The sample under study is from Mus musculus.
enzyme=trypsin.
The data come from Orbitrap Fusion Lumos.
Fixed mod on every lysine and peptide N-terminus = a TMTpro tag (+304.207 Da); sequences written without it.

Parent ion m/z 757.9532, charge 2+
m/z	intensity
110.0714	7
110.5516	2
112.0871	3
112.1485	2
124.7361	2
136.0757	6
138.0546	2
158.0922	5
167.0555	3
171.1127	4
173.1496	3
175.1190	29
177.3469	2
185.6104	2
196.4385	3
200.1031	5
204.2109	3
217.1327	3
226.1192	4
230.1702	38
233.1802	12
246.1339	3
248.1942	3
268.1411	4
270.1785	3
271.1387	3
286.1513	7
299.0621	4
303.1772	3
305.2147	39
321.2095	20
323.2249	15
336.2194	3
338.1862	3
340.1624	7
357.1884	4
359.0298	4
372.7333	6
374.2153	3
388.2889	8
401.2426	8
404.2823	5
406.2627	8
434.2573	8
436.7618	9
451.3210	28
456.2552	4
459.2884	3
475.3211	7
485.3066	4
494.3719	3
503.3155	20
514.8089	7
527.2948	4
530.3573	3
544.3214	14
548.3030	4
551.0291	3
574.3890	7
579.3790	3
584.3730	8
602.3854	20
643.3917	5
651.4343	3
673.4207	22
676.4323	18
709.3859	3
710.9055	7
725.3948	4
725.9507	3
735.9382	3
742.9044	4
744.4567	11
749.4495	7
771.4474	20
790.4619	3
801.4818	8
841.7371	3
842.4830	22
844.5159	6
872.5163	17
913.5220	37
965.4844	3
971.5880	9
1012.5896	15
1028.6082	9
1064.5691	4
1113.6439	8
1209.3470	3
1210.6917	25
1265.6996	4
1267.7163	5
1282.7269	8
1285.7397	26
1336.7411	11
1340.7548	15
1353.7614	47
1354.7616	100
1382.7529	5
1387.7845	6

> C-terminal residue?
R, that is, arginine.

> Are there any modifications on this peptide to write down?
No, none.

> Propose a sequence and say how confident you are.
PTVAAGAVGLAQR, probability 0.99

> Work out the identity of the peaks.
imm. R-17 112.0871, y1-17 158.0922, y1 175.1190, internal AAG 200.1031, internal AAGA 271.1387, y2-17 286.1513, y2 303.1772, intact tag 305.2147, y3-17 357.1884, y3 374.2153, a2 475.3211, b2-18 485.3066, b2 503.3155, y5-17 527.2948, y5 544.3214, a3 574.3890, b3-18 584.3730, b3 602.3854, y6 643.3917, b4 673.4207, b5 744.4567, y8 771.4474, b6 801.4818, y9 842.4830, b7 872.5163, y10 913.5220, b8 971.5880, y11 1012.5896, b9 1028.6082, y12 1113.6439

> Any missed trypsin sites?
No site was missed.

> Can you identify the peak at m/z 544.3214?
What appears at m/z 544.3214 is y5, namely the last 5 residues (GLAQR), charge 1+.

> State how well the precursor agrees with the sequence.
Theoretical m/z 757.9523; mass error +1.1 ppm.